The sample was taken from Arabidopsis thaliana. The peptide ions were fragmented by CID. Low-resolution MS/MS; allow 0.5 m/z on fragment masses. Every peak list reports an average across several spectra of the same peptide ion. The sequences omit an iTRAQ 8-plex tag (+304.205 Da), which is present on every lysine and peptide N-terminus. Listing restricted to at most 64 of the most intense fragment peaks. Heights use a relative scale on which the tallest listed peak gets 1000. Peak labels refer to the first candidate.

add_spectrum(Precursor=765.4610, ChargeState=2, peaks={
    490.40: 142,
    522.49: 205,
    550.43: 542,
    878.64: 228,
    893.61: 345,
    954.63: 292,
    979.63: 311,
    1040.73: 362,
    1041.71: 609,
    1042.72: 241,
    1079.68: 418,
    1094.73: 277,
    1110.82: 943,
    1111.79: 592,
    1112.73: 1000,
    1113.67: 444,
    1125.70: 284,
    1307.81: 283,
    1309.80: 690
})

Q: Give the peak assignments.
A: 954.63 y6, 1041.71 y7, 1112.73 y8, 893.61 b6, 1079.68 b8, 490.40 y2-18, 1094.73 y8-18, 1042.72 y7 isotope, 1113.67 y8 isotope

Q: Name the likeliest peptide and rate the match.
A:
1. LASGFLEGK 0.99

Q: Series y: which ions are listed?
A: y6, y7 and y8.

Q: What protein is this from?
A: Metacaspase-4 (AMC4, O64517), residues 294 to 302.

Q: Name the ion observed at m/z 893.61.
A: Peak at m/z 893.61, assigned b6: the first 6 residues (LASGFL), charge 1+.